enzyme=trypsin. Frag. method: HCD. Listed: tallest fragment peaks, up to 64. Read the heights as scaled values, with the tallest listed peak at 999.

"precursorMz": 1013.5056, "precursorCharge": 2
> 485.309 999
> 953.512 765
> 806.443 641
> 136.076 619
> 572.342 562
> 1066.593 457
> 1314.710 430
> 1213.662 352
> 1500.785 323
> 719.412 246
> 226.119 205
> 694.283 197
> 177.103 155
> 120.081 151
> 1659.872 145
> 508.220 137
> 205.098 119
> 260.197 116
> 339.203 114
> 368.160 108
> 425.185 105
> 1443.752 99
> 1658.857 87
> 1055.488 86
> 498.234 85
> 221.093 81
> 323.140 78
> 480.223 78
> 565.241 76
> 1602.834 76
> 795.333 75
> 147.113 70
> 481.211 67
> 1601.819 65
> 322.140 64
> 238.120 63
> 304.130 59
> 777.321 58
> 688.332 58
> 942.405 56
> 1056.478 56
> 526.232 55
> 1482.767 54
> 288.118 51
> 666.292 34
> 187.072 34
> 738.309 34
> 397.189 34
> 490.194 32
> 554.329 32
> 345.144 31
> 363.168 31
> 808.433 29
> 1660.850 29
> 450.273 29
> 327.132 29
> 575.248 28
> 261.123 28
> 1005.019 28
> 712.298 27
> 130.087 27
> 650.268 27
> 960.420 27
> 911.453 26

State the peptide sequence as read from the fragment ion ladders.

The neutral mass calculated from the precursor m/z 1013.5056 and charge 2+ is 2024.997 Da.

From a start of water plus a proton (19.018), the y ions read from the C-terminal end:
y1 147.113: +128.095 = K
y2 260.197: +113.084 = L/I
y4 485.309: +225.112 = a gap that fits P + Q (order open)
y5 572.342: +87.033 = S
y6 719.412: +147.070 = F
y7 806.443: +87.031 = S
y8 953.512: +147.069 = F
y9 1066.593: +113.081 = L/I
y10 1213.662: +147.069 = F
y11 1314.710: +101.048 = T
y12 1443.752: +129.042 = E
y13 1500.785: +57.033 = G
y14 1601.819: +101.034 = T
y15 1658.857: +57.038 = G
Intact peptide (MH+) less the final y ion: 367.15 = a stretch of undetermined residues

b series, read from the N-terminus, starting from a proton (1.007):
b2 205.098: +204.091 = a gap that fits F + G (order open)
b3 368.160: +163.062 = Y
b4 425.185: +57.025 = G
b5 526.232: +101.047 = T
b? 712.298: +186.066 = a gap that fits W, or A + D, or E + G (order open)
b? 960.420: +248.122 = a gap that fits F + T (order open)

Together the steps give {204.091}YGTGETFLFSFS{225.112}LK, with each open stretch written as its mass. L stands for leucine or isoleucine, which have the same mass.

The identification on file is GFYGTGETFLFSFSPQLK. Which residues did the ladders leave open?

The gap of 204.091 is GF, calculated 204.090.
The gap of 225.112 is PQ, calculated 225.111.
Peptide mass: 2024.988 Da (calculated).

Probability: 99%
Peak annotations: 147.11 is y1 | 260.20 is y2 | 485.31 is y4 | 572.34 is y5 | 719.41 is y6 | 806.44 is y7 | 953.51 is y8 | 1066.59 is y9 | 1213.66 is y10 | 1314.71 is y11 | 1443.75 is y12 | 1500.79 is y13 | 1601.82 is y14 | 1658.86 is y15 | 911.45 is y16++ | 205.10 is b2 | 368.16 is b3 | 425.19 is b4 | 526.23 is b5 | 712.30 is b7 | 960.42 is b9 | 130.09 is y1-NH3 | 554.33 is y5-H2O | 1482.77 is y13-H2O | 508.22 is b5-H2O | 565.24 is b6-H2O | 694.28 is b7-H2O | 795.33 is b8-H2O | 942.41 is b9-H2O | 1055.49 is b10-H2O | 177.10 is a2 | 397.19 is a4 | 498.23 is a5 | 187.07 is internal GE | 221.09 is internal YG | 226.12 is internal PQ | 288.12 is internal TGE | 304.13 is internal YGT-H2O | 322.14 is internal YGT | 339.20 is internal PQL | 120.08 is immonium F | 136.08 is immonium Y | 1602.83 is y14 13C | 1659.87 is y15 13C